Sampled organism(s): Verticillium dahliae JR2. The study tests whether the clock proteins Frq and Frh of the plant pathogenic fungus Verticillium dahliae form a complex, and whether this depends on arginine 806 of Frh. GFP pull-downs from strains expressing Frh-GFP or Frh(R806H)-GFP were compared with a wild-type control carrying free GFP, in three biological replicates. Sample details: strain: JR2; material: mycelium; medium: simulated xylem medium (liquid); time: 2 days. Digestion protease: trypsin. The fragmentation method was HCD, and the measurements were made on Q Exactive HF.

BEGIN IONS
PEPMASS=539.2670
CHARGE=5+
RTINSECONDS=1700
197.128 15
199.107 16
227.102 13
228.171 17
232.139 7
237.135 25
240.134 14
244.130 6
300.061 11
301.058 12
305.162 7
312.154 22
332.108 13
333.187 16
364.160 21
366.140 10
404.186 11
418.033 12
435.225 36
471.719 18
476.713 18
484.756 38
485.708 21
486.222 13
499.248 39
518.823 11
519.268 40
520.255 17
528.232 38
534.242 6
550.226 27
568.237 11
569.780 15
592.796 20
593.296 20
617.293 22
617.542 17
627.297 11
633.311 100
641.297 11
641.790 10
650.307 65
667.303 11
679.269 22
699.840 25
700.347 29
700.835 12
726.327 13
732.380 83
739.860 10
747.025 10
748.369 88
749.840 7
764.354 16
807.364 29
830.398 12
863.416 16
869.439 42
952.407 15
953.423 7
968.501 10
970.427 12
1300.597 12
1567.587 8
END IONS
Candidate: VKPEHAN(+0.98)EKYPVDTDVHVNWTGR
Confidence: 0.65
Could also be: VKPEHANEKYPVDTDVHVNWTGR picked at isotope +1 - 0.15; anything else - 0.20
Neutral mass: 2691.299 Da
Fragment matches under the best match:
internal-PV	197.128
internal-PE-CO	199.107
internal-PE	227.102
b2	228.171
y2	232.139
internal-VH	237.135
internal-PVD	312.154
internal-DTD	332.108
y3	333.187
internal-PEH	364.160
y7++	435.225
y8++	484.756
y13+++	499.248
y4	519.268
internal-PVDTD	528.232
internal-PEHAN(+0.98)	550.226
y10++	592.796
y10++ iso1	593.296
internal-PVDTDV	627.297
y5	633.311
y11-H2O++	641.297
y11-NH3++	641.790
y11++	650.307
internal-PEHAN(+0.98)E	679.269
y12++	699.840
y12++ iso1	700.347
y6	732.380
y13-NH3++	739.860
y19+++	747.025
y13++	748.369
y7	869.439
y8	968.501